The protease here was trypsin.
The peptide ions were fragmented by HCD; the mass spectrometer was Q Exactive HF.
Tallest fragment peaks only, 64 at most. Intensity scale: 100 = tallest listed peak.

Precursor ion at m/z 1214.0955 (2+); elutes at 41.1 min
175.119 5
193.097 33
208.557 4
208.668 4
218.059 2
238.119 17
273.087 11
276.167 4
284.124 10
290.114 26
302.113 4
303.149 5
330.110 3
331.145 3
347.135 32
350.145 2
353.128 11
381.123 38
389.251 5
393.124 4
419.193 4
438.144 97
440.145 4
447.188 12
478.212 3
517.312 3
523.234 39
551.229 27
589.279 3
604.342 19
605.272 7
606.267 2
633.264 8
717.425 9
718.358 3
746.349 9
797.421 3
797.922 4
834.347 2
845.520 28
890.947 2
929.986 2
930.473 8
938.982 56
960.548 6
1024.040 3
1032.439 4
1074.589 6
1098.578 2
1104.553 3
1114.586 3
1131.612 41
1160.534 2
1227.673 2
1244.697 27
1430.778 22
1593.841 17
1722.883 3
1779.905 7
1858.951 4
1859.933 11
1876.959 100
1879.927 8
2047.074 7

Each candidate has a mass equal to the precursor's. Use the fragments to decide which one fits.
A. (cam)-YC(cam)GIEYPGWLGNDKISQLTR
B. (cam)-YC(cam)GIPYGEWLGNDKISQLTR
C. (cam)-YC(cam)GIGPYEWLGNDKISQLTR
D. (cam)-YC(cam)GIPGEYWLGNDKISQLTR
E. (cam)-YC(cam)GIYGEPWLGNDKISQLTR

D. Looking at matched b and y ions, we get 19 for A, 20 for B, 20 for C, 24 for D and 19 for E.

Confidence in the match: 0.90
Ions assigned: y16 = 1876.959, b3 = 438.144, y16^2+ = 938.982, y10 = 1131.612, a4 = 523.234, b2 = 381.123, a1 = 193.097, y7 = 845.520, b4 = 551.229, y11 = 1244.697, y12 = 1430.778, y5 = 604.342, y13 = 1593.841, internal-PGEY = 447.188, y16-NH3 = 1859.933, a2 = 353.128, internal-PGE = 284.124, internal-PGEYWL = 746.349, y6 = 717.425, internal-PGEYW = 633.264, y16-NH3^2+ = 930.473, y15 = 1779.905, y18 = 2047.074, y8 = 960.548, y9 = 1074.589, y3 = 389.251, y1 = 175.119, y2 = 276.167, y16-H2O = 1858.951, y13^2+ isotope = 797.922, y10-NH3 = 1114.586, internal-C(cam)GI = 331.145, y14 = 1722.883, y4 = 517.312, y13^2+ = 797.421, y18^2+ = 1024.040, internal-C(cam)G = 218.059, y16-H2O^2+ = 929.986, y11-NH3 = 1227.673, b7 = 834.347